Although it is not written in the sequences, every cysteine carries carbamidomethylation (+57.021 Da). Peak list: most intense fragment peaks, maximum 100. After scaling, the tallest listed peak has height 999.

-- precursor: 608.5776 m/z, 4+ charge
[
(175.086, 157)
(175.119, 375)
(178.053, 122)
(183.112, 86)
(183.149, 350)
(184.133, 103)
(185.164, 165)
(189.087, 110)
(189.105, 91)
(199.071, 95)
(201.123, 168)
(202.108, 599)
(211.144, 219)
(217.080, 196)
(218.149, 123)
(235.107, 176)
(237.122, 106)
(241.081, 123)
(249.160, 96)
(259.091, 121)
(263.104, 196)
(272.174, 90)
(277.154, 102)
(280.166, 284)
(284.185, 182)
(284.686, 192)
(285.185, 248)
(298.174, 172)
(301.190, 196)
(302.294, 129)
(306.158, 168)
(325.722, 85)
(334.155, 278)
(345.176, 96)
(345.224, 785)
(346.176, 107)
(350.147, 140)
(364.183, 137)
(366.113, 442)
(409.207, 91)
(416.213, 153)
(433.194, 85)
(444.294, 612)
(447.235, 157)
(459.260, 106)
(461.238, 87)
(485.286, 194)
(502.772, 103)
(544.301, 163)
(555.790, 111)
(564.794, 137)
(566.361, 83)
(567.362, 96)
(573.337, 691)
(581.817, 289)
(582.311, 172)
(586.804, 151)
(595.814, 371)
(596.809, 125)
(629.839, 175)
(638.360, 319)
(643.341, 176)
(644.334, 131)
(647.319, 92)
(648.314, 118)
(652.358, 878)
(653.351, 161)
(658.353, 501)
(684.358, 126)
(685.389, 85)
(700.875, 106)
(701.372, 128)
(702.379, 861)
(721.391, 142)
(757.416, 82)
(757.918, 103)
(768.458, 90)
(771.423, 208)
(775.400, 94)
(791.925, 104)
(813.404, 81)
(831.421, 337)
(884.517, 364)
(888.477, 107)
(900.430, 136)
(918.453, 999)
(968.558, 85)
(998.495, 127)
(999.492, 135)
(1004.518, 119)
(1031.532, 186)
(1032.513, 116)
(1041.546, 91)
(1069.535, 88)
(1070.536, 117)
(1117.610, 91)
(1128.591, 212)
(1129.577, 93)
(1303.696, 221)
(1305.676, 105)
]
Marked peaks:
* 175.119 = y1
* 345.224 = y3
* 444.294 = y4
* 573.337 = y5
* 702.379 = y6
* 831.421 = y7
* 918.453 = y8
* 1031.532 = y9
* 1128.591 = y10
* 564.794 = y10^2
* 345.176 = b3
* 416.213 = b4
* 544.301 = b5
* 502.772 = b9^2
* 595.814 = b10^2
* 1303.696 = b11
* 652.358 = b11^2
* 700.875 = b12^2
* 757.416 = b13^2
* 684.358 = y6-H2O
* 813.404 = y7-H2O
* 900.430 = y8-H2O
* 555.790 = y10-H2O^2
* 586.804 = b10-H2O^2
* 643.341 = b11-H2O^2
* 791.925 = b14-H2O^2
* 183.112 = internal SL-H2O
* 183.149 = internal LP-CO
* 189.087 = internal TD-CO
* 199.071 = internal TD-H2O
* 201.123 = internal SL
* 211.144 = internal LP
* 217.080 = internal TD
* 241.081 = internal EE-H2O
* 249.160 = internal LY-CO
* 259.091 = internal EE
* 277.154 = internal LY
* 280.166 = internal PSL-H2O
* 298.174 = internal PSL
* 350.147 = internal YW
* 461.238 = internal PSLY
* 647.319 = internal PSLYW
* 701.372 = b12^2 isotope
* 757.918 = b13^2 isotope
Top hit: KTDAKPSLYWLPLSEEEVGLR [99%]
Modified residues: none
Molecular formula: C111H175N27O34
Calculated monoisotopic mass: 2430.2795 Da
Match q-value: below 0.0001
Measured neutral mass: 2430.281 Da
Stretches of unproven order: K1-D3, P6-Y9, G19-L20

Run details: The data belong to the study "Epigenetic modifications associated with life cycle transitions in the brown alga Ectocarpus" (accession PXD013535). Material from Ectocarpus siliculosus was analysed. Conditions of this sample: strain: Ec32; material: histones from isolated nuclei; extract: acid-extracted histones, SDS-PAGE gel band, protease digest. The digesting enzyme was trypsin. These are HCD spectra acquired on Q Exactive HF-X.